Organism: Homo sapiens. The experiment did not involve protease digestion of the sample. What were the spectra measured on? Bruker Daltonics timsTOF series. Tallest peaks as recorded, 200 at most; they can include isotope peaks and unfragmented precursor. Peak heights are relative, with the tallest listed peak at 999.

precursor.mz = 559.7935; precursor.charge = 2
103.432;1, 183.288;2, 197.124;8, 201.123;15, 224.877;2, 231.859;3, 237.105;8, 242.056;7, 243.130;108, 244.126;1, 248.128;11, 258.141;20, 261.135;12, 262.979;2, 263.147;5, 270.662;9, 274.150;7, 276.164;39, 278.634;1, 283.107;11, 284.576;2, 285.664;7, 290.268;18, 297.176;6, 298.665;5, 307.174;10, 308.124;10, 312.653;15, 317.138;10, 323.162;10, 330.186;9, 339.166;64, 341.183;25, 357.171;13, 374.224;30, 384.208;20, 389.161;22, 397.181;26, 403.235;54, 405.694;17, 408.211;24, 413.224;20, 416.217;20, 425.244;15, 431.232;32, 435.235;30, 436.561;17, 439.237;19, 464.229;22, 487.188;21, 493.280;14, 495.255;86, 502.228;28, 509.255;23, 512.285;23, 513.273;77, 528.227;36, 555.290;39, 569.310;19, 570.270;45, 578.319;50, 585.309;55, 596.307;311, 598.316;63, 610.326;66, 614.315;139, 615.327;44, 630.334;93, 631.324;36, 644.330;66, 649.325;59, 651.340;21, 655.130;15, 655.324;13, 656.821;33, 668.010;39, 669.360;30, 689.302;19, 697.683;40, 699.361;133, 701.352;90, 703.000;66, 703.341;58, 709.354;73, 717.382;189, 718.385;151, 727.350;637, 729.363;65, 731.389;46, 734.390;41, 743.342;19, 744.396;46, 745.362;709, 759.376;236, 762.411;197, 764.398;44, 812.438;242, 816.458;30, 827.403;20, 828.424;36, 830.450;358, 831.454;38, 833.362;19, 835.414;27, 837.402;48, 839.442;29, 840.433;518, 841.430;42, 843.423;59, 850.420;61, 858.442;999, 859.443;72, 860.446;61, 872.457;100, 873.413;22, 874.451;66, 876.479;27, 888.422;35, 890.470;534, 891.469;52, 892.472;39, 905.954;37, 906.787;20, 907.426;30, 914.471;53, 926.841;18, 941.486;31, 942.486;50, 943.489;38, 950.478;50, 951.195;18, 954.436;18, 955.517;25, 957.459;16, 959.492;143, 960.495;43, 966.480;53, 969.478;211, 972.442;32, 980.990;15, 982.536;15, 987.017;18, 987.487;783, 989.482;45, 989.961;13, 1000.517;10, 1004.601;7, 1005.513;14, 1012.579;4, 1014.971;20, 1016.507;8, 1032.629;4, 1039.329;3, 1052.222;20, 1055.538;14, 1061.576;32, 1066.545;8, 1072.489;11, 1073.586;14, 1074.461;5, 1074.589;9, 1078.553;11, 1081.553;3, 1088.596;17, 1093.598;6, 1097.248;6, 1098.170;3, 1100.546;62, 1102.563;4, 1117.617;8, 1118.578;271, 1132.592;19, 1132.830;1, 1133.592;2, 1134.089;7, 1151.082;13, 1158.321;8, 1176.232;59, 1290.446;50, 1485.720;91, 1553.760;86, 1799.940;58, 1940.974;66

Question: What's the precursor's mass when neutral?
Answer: Multiplying (m/z − 1.00728) by 2 gives a neutral mass of 1117.572 Da.

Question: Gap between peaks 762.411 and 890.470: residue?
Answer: The gap comes to 128.059. The residue that fits is glutamine (Q), residue mass 128.059.

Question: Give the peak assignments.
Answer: 374.22 y3; 762.41 y6; 890.47 y7; 357.17 b3; 513.27 b4; 614.32 b5; 745.36 b6; 858.44 b7; 987.49 b8; 243.13 y2-H2O; 744.40 y6-H2O; 872.46 y7-H2O; 339.17 b3-H2O; 495.26 b4-H2O; 596.31 b5-H2O; 727.35 b6-H2O; 840.43 b7-H2O; 969.48 b8-H2O; 201.12 a2; 830.45 a7; 959.49 a8; 1118.58 prec; 615.33 b5 iso1; 831.45 a7 iso1; 841.43 b7-H2O iso1; 859.44 b7 iso1; 860.45 b7 iso2; 891.47 y7 iso1; 892.47 y7 iso2; 960.50 a8 iso1

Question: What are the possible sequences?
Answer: {"EVQRTMLEL": 0.99}